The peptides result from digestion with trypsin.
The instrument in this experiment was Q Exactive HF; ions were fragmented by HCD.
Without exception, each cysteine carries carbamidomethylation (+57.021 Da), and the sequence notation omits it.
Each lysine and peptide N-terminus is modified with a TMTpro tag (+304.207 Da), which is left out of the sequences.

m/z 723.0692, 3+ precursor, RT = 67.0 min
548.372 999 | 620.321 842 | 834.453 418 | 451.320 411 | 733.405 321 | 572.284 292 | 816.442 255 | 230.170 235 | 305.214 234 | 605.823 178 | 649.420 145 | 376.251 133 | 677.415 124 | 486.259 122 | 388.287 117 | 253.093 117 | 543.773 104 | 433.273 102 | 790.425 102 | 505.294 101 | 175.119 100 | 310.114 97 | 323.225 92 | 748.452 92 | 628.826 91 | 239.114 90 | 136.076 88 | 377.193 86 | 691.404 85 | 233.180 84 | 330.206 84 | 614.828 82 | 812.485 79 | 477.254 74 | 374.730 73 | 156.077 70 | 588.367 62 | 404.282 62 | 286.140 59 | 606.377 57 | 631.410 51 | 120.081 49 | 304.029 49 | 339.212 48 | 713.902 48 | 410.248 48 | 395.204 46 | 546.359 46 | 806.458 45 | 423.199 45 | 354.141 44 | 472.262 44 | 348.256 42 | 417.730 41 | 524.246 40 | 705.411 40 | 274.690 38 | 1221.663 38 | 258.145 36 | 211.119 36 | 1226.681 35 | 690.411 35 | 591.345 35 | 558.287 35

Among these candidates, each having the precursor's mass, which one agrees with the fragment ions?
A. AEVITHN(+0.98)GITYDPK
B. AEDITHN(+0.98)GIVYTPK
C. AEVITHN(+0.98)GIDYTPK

AEDITHN(+0.98)GIVYTPK, listed as B.

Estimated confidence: very high
Matched peaks: 136.08 is imm. Y; 211.12 is internal TH-CO; 239.11 is internal TH; 253.09 is internal HN(+0.98); 274.69 is y2++; 286.14 is internal N(+0.98)GI; 305.21 is intact tag; 310.11 is internal HN(+0.98)G; 348.26 is a1+; 354.14 is internal THN(+0.98); 376.25 is b1+; 423.20 is internal HN(+0.98)GI; 451.32 is y1+; 477.25 is b6-H2O++; 486.26 is b6++; 505.29 is b2+; 543.77 is b7++; 548.37 is y2+; 572.28 is b8++; 620.32 is b3+; 628.83 is b9++; 631.41 is y3-H2O+; 649.42 is y3+; 705.41 is a4+; 733.41 is b4+; 806.46 is a5+; 812.49 is y4+; 816.44 is b5-H2O+; 834.45 is b5+